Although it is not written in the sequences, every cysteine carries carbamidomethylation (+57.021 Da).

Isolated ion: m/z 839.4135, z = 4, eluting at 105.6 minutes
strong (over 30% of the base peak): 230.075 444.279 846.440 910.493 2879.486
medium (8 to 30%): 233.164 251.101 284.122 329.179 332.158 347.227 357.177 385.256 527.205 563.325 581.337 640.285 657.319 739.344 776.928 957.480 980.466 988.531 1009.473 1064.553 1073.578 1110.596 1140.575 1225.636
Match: DNVTNLVSYFKDPLSYDGTDSISEIHPSIK
Probability: 0.90
PTMs: none; Chemical formula: C149H228N36O52; Theoretical neutral mass: 3353.6303 Da; Mass error: -1.6 ppm; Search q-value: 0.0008; From protein: Photosystem II cytochrome c550 (psbV, G9FI61); Location: 93-122; Protein's organism: Phaeocystis antarctica; Neutral mass: 3353.625 Da
Peak identities: 230.075 = b2; 251.101 = internal-SY; 329.179 = internal-TNL; 347.227 = y3; 444.279 = y4; 527.205 = b5-NH3; 563.325 = y5-H2O; 581.337 = y5; 640.285 = b6-NH3; 657.319 = b6; 910.493 = y8; 1225.636 = y11

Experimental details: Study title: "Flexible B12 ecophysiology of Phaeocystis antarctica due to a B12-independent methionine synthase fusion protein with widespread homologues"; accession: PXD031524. The origin of the sample is Phaeocystis antarctica. Tryptic digests of culture proteins; trap and C18 reverse-phase nano-LC (140 min gradient) on a Q Exactive Orbitrap, data-dependent top-10 MS2, label-free. The proteins were cleaved with trypsin. MS instrument: Q Exactive.